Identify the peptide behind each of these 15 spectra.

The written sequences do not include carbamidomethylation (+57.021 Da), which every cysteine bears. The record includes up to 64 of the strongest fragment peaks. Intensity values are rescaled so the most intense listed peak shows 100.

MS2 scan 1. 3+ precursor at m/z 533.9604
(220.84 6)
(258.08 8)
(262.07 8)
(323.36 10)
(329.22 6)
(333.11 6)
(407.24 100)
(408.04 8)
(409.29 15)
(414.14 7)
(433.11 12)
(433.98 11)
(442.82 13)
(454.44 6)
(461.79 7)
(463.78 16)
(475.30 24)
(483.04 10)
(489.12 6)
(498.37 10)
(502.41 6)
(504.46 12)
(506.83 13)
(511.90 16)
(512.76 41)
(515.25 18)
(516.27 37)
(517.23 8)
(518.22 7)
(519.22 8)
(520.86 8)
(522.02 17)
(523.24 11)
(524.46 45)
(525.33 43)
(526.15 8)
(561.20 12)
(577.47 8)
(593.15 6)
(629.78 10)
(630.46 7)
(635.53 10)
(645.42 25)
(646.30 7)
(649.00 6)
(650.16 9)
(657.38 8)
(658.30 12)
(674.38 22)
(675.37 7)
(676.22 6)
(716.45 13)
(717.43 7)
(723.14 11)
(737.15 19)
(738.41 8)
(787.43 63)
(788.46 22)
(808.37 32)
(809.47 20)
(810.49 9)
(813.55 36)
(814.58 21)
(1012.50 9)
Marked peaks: 407.24 -> y7++ | 787.43 -> b7 | 813.55 -> y7 | 645.42 -> y5 | 475.30 -> y3 | 674.38 -> b6 | 788.46 -> b7 13C | 814.58 -> y7 13C | 463.78 -> y8++ | 506.83 -> b10++ | 442.82 -> b8++ | 716.45 -> y6 | 561.20 -> b5 | 323.36 -> y5++ | 1012.50 -> b10 | 657.38 -> b6-NH3 | 717.43 -> y6 13C | 675.37 -> b6 13C | 646.30 -> y5 13C
Interpretation: KGDM[Oxidation]IILPAGIYHR - almost certain
Formula: C72H118N20O19S
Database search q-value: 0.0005

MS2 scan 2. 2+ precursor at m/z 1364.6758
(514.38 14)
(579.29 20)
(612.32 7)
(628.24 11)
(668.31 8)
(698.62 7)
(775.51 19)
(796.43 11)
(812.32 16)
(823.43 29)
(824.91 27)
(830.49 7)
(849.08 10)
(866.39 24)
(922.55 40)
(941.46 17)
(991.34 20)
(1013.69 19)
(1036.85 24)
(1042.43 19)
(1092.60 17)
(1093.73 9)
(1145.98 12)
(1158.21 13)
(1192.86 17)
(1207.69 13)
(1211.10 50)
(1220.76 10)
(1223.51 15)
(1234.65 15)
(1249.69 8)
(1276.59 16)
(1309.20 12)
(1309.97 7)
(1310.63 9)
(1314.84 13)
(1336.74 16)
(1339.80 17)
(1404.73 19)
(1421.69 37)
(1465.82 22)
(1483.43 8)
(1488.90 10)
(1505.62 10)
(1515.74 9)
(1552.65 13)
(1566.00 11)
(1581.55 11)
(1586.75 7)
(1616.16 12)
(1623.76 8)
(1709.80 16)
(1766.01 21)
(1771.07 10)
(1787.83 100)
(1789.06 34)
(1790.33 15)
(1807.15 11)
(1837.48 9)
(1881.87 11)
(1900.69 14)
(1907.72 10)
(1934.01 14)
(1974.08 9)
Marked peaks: 1787.83 -> y17 | 922.55 -> y8 | 823.43 -> y7 | 579.29 -> y5 | 775.51 -> b16++ | 1404.73 -> y13 | 1092.60 -> y10 | 941.46 -> b10 | 1276.59 -> y12 | 1223.51 -> b13 | 1505.62 -> y14 | 1093.73 -> y10 13C | 612.32 -> b13++
Interpretation: GGQVVSEGNLPGQTKPSAVVEDPDGYK - highly likely
Formula: C117H186N32O43
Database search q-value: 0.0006

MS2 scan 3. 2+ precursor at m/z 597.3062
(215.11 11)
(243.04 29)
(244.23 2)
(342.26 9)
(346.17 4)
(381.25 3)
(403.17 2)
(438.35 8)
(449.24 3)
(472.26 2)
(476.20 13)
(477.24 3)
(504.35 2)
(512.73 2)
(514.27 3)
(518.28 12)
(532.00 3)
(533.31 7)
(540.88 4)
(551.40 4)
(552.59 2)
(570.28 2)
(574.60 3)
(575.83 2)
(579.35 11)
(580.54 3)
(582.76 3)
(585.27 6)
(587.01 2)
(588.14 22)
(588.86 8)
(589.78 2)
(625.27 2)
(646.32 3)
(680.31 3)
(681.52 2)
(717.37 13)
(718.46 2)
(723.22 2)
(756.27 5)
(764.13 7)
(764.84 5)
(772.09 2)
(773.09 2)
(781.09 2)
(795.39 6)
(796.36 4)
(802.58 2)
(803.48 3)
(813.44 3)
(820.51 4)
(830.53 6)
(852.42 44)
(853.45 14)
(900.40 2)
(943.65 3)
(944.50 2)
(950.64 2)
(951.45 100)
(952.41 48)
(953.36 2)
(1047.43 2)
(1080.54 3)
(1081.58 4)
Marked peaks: 951.45 -> y9 | 952.41 -> y9 13C | 852.42 -> y8 | 243.04 -> b2 | 588.14 -> p-H2O++ | 853.45 -> y8 13C | 476.20 -> y9++ | 215.11 -> a2 | 342.26 -> b3 | 438.35 -> y4 | 533.31 -> y5-H2O | 756.27 -> b7 | 551.40 -> y5 | 540.88 -> y10++ | 680.31 -> y6 | 1080.54 -> y10 | 813.44 -> b8 | 514.27 -> b5 | 1047.43 -> b10 | 900.40 -> b9 | 625.27 -> b6-H2O
Interpretation: IEVGDEIGSFK - almost certain
Formula: C53H84N12O19
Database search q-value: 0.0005

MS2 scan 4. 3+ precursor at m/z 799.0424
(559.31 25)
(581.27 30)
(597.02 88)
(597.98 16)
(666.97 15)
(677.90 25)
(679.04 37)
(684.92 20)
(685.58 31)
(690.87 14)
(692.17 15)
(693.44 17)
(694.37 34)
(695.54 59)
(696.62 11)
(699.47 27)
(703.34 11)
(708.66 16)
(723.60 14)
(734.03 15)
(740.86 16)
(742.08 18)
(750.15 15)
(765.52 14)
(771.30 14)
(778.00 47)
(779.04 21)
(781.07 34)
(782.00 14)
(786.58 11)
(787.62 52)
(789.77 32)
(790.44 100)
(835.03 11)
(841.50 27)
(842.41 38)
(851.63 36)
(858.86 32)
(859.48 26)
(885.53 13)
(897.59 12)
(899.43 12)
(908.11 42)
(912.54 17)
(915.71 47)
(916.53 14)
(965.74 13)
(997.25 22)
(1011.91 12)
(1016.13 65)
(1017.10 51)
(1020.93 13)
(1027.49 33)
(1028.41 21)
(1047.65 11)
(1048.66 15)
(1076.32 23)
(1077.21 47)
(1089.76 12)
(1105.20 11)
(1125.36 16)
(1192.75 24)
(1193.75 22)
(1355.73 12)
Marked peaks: 1016.13 -> b19++ | 778.00 -> b15++ | 915.71 -> y17++ | 908.11 -> b17++ | 842.41 -> b16-H2O++ | 851.63 -> b16++ | 694.37 -> y6 | 1027.49 -> y9 | 858.86 -> y16++ | 685.58 -> y13++ | 581.27 -> y5 | 841.50 -> y7 | 997.25 -> y18++ | 1028.41 -> y9 13C | 684.92 -> b13++ | 912.54 -> y8 | 1125.36 -> b21++ | 965.74 -> b18++ | 1089.76 -> b20++ | 1047.65 -> y19++ | 1105.20 -> y20++
Interpretation: DADTYLLPHDAGVDAFLDTM[Oxidation]AK - almost certain
Formula: C105H159N25O37S
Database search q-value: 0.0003

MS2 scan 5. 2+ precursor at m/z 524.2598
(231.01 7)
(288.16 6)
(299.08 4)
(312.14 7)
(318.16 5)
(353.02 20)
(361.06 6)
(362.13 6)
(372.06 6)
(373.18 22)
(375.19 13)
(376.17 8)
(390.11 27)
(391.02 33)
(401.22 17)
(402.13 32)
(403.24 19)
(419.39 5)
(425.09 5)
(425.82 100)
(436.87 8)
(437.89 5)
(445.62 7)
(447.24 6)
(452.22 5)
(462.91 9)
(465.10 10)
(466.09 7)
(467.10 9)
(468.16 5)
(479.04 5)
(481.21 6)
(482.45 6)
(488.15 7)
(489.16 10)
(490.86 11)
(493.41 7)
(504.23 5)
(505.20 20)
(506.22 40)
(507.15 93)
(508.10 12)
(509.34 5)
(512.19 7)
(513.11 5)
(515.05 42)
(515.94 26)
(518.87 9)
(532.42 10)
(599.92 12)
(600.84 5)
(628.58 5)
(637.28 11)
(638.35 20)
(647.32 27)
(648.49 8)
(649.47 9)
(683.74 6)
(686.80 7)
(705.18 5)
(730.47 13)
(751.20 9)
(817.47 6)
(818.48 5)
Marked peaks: 515.05 -> p-H2O++ | 647.32 -> y5 or b6 | 401.22 -> y3 or b4 | 532.42 -> y4 | 467.10 -> y8++ | 231.01 -> b2 | 817.47 -> y7
Interpretation: DDGLDMLLR - highly likely
Formula: C43H74N12O16S
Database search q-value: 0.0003

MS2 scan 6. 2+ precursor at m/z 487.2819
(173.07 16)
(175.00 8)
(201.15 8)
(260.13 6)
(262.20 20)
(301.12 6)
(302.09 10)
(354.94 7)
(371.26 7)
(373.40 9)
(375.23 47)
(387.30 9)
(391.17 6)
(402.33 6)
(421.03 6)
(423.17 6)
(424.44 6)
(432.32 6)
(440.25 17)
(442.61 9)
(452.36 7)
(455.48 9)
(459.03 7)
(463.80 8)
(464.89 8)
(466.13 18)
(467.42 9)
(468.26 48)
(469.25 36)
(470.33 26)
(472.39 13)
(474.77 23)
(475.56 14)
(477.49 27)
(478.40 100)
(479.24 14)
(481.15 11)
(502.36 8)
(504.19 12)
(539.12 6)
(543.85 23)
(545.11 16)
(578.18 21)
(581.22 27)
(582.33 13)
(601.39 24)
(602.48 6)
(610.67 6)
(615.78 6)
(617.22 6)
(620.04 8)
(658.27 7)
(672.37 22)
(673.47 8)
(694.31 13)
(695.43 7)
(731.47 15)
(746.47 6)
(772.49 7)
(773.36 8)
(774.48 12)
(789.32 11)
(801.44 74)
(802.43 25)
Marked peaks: 478.40 -> p-H2O++ | 801.44 -> y7 | 802.43 -> y7 13C | 601.39 -> y5 | 672.37 -> y6 | 173.07 -> b2 | 302.09 -> b3 | 373.40 -> y3 | 502.36 -> y4 | 673.47 -> y6 13C | 260.13 -> y2 | 602.48 -> y5 13C
Interpretation: TAEAVEILK - almost certain
Formula: C43H76N10O15
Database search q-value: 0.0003

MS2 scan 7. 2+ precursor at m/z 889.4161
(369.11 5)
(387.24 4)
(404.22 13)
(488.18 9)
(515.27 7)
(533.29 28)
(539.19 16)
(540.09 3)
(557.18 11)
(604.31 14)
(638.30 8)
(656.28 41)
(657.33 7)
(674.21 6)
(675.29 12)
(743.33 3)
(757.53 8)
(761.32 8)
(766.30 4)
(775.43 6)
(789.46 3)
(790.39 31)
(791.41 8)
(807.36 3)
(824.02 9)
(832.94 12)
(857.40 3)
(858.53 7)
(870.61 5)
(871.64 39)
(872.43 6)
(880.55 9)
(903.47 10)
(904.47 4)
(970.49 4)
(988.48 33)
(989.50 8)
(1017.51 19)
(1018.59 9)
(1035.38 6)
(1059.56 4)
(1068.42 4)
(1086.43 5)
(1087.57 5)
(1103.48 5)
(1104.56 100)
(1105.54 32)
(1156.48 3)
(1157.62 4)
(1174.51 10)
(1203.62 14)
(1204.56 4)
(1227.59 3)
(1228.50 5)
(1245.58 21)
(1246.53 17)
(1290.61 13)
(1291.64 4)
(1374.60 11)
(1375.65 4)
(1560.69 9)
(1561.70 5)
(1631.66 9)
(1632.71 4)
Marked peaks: 1104.56 -> y10 | 656.28 -> b7-H2O | 988.48 -> b10 | 1105.54 -> y10 13C | 790.39 -> y7 | 533.29 -> y4 | 1245.58 -> b13 | 1017.51 -> y9 | 1246.53 -> b13 13C | 1203.62 -> y11 | 604.31 -> y5 | 1290.61 -> y12 | 404.22 -> y3 | 832.94 -> y16++ | 675.29 -> y6 | 1374.60 -> b14 | 557.18 -> b6-H2O | 1174.51 -> b12 | 903.47 -> y8 | 1631.66 -> b16 | 1560.69 -> b15 | 1018.59 -> y9 13C | 488.18 -> b5 | 824.02 -> y16-H2O++ | 880.55 -> p-H2O++ | 989.50 -> b10 13C | 761.32 -> b8 | 791.41 -> y7 13C | 515.27 -> y4-H2O | 674.21 -> b7 | 775.43 -> y15++ | 1103.48 -> b11 | 1087.57 -> y10-NH3 | 369.11 -> b4-H2O | 1561.70 -> b15 13C | 1228.50 -> b13-NH3 | 1632.71 -> b16 13C | 904.47 -> y8 13C | 1375.65 -> b14 13C | 1204.56 -> y11 13C | 970.49 -> b10-H2O | 1291.64 -> y12 13C | 1157.62 -> b12-NH3 | 857.40 -> b9-H2O | 743.33 -> b8-H2O | 1156.48 -> b12-H2O | 1227.59 -> b13-H2O
Interpretation: [Acetyl]-ADTGTSVSNLDAAEWAK - almost certain
Formula: C75H116N20O30
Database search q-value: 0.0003

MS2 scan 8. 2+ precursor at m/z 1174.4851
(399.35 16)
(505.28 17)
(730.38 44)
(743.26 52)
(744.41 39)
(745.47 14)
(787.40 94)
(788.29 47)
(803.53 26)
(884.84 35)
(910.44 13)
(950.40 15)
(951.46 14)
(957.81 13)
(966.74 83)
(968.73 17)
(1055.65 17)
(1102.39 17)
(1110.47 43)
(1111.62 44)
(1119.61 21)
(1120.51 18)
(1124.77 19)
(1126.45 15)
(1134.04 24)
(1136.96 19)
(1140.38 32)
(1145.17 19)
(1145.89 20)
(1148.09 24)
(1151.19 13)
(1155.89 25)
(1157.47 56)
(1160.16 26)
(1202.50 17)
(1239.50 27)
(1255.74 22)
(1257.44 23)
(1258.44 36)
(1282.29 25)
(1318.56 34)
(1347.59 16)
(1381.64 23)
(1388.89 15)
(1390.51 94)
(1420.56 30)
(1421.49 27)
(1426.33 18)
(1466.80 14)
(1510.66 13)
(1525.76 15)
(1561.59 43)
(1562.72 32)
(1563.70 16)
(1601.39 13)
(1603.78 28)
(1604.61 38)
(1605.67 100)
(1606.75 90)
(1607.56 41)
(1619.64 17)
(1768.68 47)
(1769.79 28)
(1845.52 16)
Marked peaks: 1605.67 -> y15 | 787.40 -> y9 | 1606.75 -> y15 13C | 966.74 -> y17++ | 743.26 -> b6 | 788.29 -> y9 13C | 1768.68 -> y16 | 730.38 -> y8 | 1110.47 -> y11 | 1561.59 -> b12 | 884.84 -> y16++ | 1562.72 -> b12 13C | 1420.56 -> y13 | 1769.79 -> y16 13C | 1239.50 -> y12-H2O | 1421.49 -> y13 13C | 803.53 -> y15++ | 1257.44 -> y12 | 505.28 -> y5 | 950.40 -> y10 | 910.44 -> b8-H2O
Interpretation: ESTVYYGQYM[Oxidation]CYGPGAGTDGR - almost certain
Formula: C100H142N26O36S2
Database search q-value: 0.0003

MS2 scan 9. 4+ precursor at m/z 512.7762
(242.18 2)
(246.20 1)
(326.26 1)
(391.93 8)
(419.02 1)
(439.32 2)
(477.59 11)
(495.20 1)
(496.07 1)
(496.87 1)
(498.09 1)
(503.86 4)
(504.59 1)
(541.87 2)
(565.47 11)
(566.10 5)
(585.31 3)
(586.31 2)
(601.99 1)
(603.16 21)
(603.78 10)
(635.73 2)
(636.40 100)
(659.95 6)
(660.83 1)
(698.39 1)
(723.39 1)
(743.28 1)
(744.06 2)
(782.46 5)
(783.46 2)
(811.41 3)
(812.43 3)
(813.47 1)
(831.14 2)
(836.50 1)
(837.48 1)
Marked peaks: 636.40 -> y17+++ | 603.16 -> y16+++ | 477.59 -> y8++ | 565.47 -> y15+++ | 659.95 -> y18+++
Interpretation: AAVLAHPSFVTVEDIHDVK - almost certain
Formula: C93H146N24O28
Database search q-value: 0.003

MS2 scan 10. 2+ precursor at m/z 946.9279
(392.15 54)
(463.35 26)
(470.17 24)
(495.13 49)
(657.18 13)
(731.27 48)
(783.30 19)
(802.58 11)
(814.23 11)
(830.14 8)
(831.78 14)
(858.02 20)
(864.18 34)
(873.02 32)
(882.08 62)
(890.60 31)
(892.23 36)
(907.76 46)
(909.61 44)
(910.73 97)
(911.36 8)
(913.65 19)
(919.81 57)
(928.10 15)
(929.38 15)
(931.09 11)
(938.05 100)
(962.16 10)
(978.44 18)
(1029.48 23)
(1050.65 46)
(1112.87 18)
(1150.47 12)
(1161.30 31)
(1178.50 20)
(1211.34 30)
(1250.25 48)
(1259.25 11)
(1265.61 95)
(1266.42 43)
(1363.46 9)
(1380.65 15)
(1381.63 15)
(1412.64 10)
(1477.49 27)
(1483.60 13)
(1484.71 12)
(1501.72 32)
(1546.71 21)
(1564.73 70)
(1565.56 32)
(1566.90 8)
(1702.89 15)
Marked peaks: 938.05 -> p-H2O++ | 1265.61 -> y14 | 1564.73 -> y17 | 392.15 -> y4 | 1266.42 -> y14 13C | 1501.72 -> b16 | 1565.56 -> y17 13C | 890.60 -> y19++ | 463.35 -> y5 | 1029.48 -> b10 | 1546.71 -> y17-H2O | 1178.50 -> y13 | 978.44 -> y11 | 1380.65 -> y15 | 1381.63 -> y15 13C | 1483.60 -> b16-H2O | 1484.71 -> b16-H2O 13C | 1412.64 -> b15-H2O
Interpretation: [Acetyl]-ASKPSDSEANSGGAEASGTK - highly likely
Formula: C74H121N23O35
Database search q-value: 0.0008

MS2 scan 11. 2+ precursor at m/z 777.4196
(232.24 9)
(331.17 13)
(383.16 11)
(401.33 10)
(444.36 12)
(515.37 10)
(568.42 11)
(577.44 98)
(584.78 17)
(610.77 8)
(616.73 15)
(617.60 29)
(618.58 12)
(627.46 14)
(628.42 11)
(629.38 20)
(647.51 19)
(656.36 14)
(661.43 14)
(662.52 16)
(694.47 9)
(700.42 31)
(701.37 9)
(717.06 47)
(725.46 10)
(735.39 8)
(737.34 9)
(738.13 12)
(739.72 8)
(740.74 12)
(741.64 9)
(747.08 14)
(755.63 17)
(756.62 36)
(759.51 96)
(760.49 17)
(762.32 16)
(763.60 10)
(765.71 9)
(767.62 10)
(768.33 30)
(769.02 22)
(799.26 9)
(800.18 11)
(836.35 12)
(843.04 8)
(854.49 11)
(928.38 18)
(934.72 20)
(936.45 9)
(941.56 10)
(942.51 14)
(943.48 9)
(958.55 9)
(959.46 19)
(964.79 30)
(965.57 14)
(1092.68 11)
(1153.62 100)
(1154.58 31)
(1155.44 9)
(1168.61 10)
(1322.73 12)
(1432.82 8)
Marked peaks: 1153.62 -> y11 | 577.44 -> y11++ | 700.42 -> y7 | 1154.58 -> y11 13C | 768.33 -> p-H2O++ | 629.38 -> y6 | 928.38 -> y9 | 656.36 -> y13++ | 331.17 -> y3 | 1322.73 -> b13 | 444.36 -> y4 | 836.35 -> b8-H2O | 854.49 -> b8 | 383.16 -> b4-H2O | 515.37 -> y5 | 401.33 -> b4 | 232.24 -> y2 | 737.34 -> b7-H2O | 701.37 -> y7 13C
Interpretation: ELGTPQEVANALVGR - almost certain
Formula: C66H112N20O23
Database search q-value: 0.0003

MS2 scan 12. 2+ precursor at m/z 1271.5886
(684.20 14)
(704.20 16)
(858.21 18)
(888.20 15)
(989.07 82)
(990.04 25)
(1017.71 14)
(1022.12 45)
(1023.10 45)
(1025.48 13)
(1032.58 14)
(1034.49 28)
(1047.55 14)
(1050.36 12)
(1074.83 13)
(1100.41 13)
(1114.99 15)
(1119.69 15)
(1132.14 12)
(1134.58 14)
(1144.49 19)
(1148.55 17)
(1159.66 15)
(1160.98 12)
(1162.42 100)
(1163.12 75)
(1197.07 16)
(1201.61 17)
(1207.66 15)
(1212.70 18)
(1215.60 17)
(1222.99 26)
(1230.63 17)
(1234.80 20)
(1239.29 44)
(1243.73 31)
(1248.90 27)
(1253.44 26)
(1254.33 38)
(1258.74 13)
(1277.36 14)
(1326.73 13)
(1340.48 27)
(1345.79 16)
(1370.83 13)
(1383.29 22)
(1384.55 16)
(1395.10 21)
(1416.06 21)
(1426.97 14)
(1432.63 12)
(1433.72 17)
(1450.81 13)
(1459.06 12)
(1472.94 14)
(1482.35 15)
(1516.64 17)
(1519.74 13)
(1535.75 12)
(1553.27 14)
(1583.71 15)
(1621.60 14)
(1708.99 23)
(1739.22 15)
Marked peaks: 1162.42 -> y22++ | 1345.79 -> y12 | 1159.66 -> y10 | 1258.74 -> y11 | 1519.74 -> y14 | 1432.63 -> y13
Interpretation: AM[Oxidation]PSTDESSTSSSVQTEELLADLK - highly likely
Formula: C103H172N26O46S
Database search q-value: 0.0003

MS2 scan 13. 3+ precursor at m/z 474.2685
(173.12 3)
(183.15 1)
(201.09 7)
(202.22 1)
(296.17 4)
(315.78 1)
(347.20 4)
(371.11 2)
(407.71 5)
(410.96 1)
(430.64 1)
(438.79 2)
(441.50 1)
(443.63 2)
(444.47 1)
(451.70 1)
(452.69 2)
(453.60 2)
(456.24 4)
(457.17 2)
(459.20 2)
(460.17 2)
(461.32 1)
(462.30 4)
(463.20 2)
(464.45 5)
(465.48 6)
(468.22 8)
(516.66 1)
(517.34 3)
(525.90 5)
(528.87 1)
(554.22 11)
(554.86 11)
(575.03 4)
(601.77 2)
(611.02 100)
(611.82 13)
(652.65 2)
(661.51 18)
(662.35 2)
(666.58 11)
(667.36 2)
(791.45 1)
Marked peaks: 611.02 -> y12++ | 661.51 -> y13++ | 554.22 -> y11++ | 201.09 -> b2 | 525.90 -> y10++ | 347.20 -> y3 | 296.17 -> b3-H2O | 517.34 -> y5 | 173.12 -> a2 | 662.35 -> b7 | 460.17 -> y4
Interpretation: VTLGPHGELGLTAR - almost certain
Formula: C62H105N19O19
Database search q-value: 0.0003

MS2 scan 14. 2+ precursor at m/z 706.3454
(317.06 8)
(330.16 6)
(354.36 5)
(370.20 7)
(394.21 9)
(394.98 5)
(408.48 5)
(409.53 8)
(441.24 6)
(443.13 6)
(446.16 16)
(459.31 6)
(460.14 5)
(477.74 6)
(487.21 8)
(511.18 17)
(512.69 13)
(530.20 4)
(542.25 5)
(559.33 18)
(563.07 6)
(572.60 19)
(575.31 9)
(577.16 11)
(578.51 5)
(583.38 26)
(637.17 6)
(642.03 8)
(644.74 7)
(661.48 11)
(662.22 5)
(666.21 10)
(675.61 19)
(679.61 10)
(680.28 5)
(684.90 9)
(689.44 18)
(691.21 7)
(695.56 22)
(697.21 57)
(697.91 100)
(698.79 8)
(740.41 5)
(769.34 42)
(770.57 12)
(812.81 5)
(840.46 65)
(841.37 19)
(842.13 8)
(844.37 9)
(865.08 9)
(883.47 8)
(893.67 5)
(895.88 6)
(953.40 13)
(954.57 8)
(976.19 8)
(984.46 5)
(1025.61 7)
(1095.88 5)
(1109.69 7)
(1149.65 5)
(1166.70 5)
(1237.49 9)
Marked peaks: 840.46 -> y8 | 697.21 -> p-H2O++ | 769.34 -> y7 | 583.38 -> y5 | 841.37 -> y8 13C | 446.16 -> y4 | 512.69 -> y10++ | 953.40 -> y9 | 577.16 -> y11++ | 1237.49 -> b12 | 954.57 -> y9 13C | 642.03 -> y12++ | 317.06 -> y3 | 370.20 -> b3-H2O | 441.24 -> b4-H2O | 459.31 -> b4
Interpretation: EEEAIASVHEAAR - almost certain
Formula: C58H94N18O23
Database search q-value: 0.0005

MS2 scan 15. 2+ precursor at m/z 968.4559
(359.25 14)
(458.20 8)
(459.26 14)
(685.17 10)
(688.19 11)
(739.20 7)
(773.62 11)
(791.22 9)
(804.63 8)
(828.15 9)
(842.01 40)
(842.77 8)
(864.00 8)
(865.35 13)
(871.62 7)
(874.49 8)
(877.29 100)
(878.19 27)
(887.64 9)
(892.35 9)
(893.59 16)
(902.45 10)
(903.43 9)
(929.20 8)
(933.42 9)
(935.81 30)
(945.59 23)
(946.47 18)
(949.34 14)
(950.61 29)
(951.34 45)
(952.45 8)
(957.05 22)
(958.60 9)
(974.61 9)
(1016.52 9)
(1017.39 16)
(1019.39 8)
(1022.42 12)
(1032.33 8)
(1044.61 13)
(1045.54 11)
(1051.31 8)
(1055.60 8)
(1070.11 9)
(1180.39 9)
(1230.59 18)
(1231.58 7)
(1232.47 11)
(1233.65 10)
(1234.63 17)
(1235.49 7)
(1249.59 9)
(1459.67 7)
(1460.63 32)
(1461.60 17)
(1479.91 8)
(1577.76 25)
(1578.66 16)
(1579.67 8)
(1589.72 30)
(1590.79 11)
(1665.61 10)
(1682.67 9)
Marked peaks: 1460.63 -> b14-H2O | 1589.72 -> y15-NH3 | 1577.76 -> b15 | 1230.59 -> y11 | 1461.60 -> b14-H2O 13C | 1578.66 -> b15 13C | 359.25 -> y3 | 1044.61 -> y10 | 1590.79 -> y15-NH3 13C | 892.35 -> b8 | 874.49 -> b8-H2O | 458.20 -> b5 | 1231.58 -> y11 13C
Interpretation: DVDGATFWSALDEAVSPR - highly likely
Formula: C85H126N22O30
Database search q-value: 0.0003

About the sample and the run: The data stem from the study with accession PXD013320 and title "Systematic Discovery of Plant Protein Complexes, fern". The sample analysed here came from Ceratopteris richardii. The sample was digested using trypsin. Instrument used: Orbitrap Fusion. The fragment scans are low resolution (about ±0.5 m/z).